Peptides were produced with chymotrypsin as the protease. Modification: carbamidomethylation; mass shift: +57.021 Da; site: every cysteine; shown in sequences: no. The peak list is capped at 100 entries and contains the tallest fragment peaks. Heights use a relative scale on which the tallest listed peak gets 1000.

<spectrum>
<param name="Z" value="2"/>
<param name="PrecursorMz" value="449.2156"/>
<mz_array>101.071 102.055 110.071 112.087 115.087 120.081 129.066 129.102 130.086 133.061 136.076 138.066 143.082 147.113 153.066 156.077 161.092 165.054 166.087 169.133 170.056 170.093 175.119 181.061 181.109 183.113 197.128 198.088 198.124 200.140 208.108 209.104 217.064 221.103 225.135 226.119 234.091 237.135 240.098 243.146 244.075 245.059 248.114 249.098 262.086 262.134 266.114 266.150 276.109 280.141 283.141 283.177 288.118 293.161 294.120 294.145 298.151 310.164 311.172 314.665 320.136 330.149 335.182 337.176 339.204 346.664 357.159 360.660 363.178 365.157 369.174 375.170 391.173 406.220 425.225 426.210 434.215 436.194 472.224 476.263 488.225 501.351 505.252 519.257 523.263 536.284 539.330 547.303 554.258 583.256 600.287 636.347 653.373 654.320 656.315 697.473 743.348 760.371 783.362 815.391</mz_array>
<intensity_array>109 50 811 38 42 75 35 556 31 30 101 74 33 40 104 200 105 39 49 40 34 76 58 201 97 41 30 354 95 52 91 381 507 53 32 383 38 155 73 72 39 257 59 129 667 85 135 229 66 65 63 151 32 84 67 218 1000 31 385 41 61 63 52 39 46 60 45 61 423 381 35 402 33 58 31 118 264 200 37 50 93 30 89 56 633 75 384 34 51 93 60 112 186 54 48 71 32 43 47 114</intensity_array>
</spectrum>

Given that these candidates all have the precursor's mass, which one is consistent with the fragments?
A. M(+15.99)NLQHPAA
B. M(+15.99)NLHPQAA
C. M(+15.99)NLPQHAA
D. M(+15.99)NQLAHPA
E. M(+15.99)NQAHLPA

M(+15.99)NLPQHAA (C).

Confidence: very high, 99%
Fragment annotation: 161.092 = y2 | 298.151 = y3 | 426.210 = y4 | 523.263 = y5 | 262.134 = y5^2 | 636.347 = y6 | 262.086 = b2 | 375.170 = b3 | 472.224 = b4 | 600.287 = b5 | 369.174 = b6^2 | 143.082 = y2-H2O | 280.141 = y3-H2O | 310.164 = y6-NH3^2 | 198.088 = b2-CH4SO | 244.075 = b2-H2O | 245.059 = b2-NH3 | 311.172 = b3-CH4SO | 357.159 = b3-H2O | 536.284 = b5-CH4SO | 583.256 = b5-NH3 | 360.660 = b6-NH3^2 | 234.091 = a2 | 339.204 = internal-LPQ | 363.178 = internal-PQH | 434.215 = internal-PQHA | 476.263 = internal-LPQH | 101.071 = imm. Q | 110.071 = imm. H